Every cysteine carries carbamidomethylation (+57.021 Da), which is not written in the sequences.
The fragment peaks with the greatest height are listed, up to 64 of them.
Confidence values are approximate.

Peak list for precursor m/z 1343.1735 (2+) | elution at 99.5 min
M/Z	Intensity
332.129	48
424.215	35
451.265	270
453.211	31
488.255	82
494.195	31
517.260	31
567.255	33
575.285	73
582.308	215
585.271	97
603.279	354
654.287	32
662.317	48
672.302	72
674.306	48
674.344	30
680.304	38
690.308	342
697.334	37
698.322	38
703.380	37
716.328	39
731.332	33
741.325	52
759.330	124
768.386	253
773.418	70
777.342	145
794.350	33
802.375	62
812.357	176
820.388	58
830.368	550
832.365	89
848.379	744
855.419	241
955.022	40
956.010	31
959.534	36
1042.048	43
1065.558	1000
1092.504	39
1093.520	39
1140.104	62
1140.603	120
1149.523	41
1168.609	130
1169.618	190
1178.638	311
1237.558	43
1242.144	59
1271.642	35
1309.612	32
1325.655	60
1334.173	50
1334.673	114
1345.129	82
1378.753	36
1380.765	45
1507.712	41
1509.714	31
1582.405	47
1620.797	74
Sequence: DSFGPVSSAPFGSASILPISWMYIR
Match confidence: very strong, 99%
Formula: C125H185N29O35S
Bond coverage: 16 of 24
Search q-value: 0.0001
Peak annotations:
  1065.558 y8
  848.379 b9
  830.368 b9-H2O
  603.279 b6
  690.308 b7
  1178.638 y9
  451.265 y3
  768.386 y5
  855.419 y6
  582.308 y4
  777.342 b8
  1168.609 y22++
  759.330 b8-H2O
  1140.603 y21++ isotope
  1334.673 precursor-NH3++
  585.271 b6-H2O
  1620.797 b17
  575.285 a6
  672.302 b7-H2O
  1140.104 y21++
  1242.144 y23++
  820.388 a9
  1334.173 precursor-H2O++
  662.317 a7
  332.129 b3-H2O
  1042.048 y19++
  1507.712 b16
  1149.523 b12
  1092.504 b11
  1378.753 y11

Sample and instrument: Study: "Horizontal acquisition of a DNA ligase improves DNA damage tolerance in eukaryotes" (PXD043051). Biological source: Adineta vaga. Conditions of this sample: material: whole animal soluble protein extract. Digestion protease: trypsin. The experiment used timsTOF Pro as its mass spectrometer.